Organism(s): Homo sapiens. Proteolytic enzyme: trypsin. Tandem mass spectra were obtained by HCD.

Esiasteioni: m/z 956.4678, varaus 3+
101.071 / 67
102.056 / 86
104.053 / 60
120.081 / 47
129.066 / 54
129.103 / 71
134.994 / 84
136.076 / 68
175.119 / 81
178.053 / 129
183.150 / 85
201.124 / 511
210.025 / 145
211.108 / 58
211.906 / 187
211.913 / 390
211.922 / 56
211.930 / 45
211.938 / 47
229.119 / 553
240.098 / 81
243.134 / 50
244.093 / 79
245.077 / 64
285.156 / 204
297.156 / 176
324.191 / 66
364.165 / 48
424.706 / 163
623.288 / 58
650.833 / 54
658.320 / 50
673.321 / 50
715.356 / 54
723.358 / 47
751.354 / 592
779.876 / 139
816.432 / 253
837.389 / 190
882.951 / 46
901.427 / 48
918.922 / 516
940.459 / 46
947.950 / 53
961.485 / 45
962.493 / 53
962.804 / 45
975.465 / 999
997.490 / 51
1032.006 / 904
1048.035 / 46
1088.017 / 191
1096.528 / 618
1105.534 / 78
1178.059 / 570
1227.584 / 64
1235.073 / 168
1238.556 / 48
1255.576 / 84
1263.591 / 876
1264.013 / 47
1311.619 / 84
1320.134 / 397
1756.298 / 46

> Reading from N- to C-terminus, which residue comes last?
That is arginine (R).

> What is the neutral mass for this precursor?
Taking the proton mass 1.00728 off the m/z and then multiplying by 3 gives 2866.382 Da.

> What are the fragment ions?
- y17^2+, 975.465
- y18^2+, 1032.006
- y22^2+, 1263.591
- y19^2+, 1096.528
- y20^2+, 1178.059
- b2, 229.119
- y16^2+, 918.922
- a2, 201.124
- y23^2+, 1320.134
- y7, 816.432
- LGN internal, 285.156
- y19-NH3^2+, 1088.017
- y15^2+, 837.389
- y21^2+, 1235.073
- y14^2+, 779.876
- a1, 102.056
- y23-NH3^2+, 1311.619
- y1, 175.119
- DGA internal, 244.093
- immonium Y, 136.076
- immonium Q, 101.071
- b3-H2O, 324.191
- DE internal, 245.077
- b2-H2O, 211.108
- y13^2+, 715.356
- GA internal, 129.066
- y12^2+, 650.833
- EI internal, 243.134
- b6-H2O, 658.320
- b8-NH3, 901.427

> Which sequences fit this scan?
* EVLGNYEILYDEELAQGDGADRELR [firm, 99%]

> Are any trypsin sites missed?
No cut occurred after R22, so the count is 1.